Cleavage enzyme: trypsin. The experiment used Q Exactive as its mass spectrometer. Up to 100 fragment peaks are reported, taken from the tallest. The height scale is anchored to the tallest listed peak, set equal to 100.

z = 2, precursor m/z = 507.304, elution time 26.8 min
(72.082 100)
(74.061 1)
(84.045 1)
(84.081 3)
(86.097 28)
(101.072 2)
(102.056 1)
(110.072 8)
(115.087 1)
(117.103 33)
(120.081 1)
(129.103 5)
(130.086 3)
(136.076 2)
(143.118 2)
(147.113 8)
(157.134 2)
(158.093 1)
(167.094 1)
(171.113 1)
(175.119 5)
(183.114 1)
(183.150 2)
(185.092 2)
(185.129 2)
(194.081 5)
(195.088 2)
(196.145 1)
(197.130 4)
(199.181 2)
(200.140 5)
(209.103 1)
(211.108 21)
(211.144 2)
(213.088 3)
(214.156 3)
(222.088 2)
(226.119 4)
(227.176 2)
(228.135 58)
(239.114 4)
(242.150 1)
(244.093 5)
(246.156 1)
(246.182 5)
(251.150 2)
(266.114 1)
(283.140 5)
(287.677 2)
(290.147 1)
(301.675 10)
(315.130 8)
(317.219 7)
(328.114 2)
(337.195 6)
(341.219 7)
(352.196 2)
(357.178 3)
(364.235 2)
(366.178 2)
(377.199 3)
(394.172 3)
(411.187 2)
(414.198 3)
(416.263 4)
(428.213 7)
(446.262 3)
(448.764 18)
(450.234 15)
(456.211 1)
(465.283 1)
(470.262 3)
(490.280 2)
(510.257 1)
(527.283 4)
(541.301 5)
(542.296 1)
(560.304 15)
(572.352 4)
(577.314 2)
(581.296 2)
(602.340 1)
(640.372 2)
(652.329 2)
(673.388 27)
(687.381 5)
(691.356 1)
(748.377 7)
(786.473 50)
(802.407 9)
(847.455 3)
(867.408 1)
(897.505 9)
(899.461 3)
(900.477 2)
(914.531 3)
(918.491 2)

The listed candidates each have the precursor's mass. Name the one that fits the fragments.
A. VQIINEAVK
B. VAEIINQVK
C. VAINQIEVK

Answer: A
The counts of b and y ions that match are 11 for A, 5 for B and 4 for C.

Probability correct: 99%
Labelled peaks: 72.082 is V immonium, 84.045 is E-H2O immonium, 84.081 is K-NH3 immonium, 86.097 is L/I immonium, 101.072 is Q immonium, 102.056 is E immonium, 129.103 is y1-H2O+, 130.086 is y1-NH3+, 143.118 is internal AV-CO, 147.113 is y1+, 171.113 is internal AV, 199.181 is internal II-CO, 200.140 is a2+, 211.108 is b2-NH3+, 214.156 is internal QI-CO, 227.176 is internal II, 228.135 is b2+, 242.150 is internal QI, 244.093 is internal NE, 246.182 is y2+, 315.130 is internal NEA, 317.219 is y3+, 337.195 is y6++, 341.219 is b3+, 357.178 is internal INE, 414.198 is internal NEAV, 428.213 is internal INEA, 446.262 is y4+, 448.764 is y8-H2O++, 470.262 is internal IINE, 542.296 is y5-H2O+, 560.304 is y5+, 673.388 is y6+, 786.473 is y7+, 897.505 is y8-NH3+, 914.531 is y8+